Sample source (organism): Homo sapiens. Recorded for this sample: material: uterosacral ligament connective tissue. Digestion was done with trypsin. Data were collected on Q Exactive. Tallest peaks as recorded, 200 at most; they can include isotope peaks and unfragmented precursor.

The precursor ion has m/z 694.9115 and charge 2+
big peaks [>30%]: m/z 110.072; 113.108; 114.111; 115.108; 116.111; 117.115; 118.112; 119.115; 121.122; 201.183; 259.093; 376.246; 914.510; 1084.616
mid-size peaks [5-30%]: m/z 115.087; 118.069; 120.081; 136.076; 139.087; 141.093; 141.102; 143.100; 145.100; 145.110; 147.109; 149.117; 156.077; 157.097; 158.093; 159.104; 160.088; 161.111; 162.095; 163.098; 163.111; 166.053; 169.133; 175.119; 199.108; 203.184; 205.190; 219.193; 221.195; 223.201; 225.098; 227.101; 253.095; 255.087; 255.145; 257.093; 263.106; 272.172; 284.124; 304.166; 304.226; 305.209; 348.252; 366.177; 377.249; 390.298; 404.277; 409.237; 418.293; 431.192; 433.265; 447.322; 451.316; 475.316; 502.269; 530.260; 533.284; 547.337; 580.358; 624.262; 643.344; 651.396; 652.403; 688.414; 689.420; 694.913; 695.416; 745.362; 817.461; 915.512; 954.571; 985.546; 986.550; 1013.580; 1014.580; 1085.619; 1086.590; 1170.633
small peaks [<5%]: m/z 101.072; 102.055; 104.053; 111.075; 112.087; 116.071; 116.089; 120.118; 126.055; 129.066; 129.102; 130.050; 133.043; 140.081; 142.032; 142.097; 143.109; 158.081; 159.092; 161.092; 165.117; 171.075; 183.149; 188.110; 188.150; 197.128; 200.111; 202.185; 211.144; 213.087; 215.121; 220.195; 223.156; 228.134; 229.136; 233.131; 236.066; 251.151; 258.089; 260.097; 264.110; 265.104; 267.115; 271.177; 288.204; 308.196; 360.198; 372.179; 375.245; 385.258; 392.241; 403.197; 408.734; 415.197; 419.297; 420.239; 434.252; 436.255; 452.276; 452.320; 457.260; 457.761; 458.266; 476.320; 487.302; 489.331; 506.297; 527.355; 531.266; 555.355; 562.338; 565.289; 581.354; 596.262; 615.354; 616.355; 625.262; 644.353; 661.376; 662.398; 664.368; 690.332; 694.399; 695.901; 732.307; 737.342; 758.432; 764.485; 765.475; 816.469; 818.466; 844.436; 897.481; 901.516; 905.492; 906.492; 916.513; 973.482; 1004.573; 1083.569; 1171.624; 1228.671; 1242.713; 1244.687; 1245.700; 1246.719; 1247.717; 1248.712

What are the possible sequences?
[iTRAQ8plex]-AVPEGFVIPR
Match confidence: confident

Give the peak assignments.
y1 at 175.119 | y2 at 272.172 | y3 at 385.258 | y6 at 688.414 | y7 at 817.461 | y7²⁺ at 409.237 | y8 at 914.510 | y8²⁺ at 457.761 | y9 at 1013.580 | b1 at 376.246 | b2 at 475.316 | b5 at 758.432 | b6 at 905.492 | b7 at 1004.573 | y1-NH3 at 158.093 | y2-NH3 at 255.145 | y8-NH3 at 897.481 | a1 at 348.252 | a2 at 447.322 | precursor²⁺ at 694.913 | internal PEG at 284.124 | internal GFV at 304.166 | internal PEGF at 431.192 | internal PEGFV at 530.260 | internal PEGFVI at 643.344 | imm. E at 102.055 | imm. R-NH3 at 112.087 | tag reporter at 113.108 | tag reporter at 114.111 | tag reporter at 115.108 | tag reporter at 116.111 | tag reporter at 117.115 | tag reporter at 118.112 | tag reporter at 119.115 | tag reporter at 120.118 | tag reporter at 121.122 | b1 iso1 at 377.249 | y8²⁺ iso1 at 458.266 | b2 iso1 at 476.320 | internal PEGFV iso1 at 531.266 | internal PEGFVI iso1 at 644.353 | y6 iso1 at 689.420 | precursor²⁺ iso1 at 695.416 | y7 iso1 at 818.466 | b6 iso1 at 906.492 | y8 iso1 at 915.512 | y8 iso2 at 916.513 | y9 iso1 at 1014.580
Likely also present: [iTRAQ8plex]-LEVPDMNIR (2+), giving y2 at 288.204 | y4 at 533.284 | b2 at 547.337 | y6 at 745.362 | y7 at 844.436 | y8 at 973.482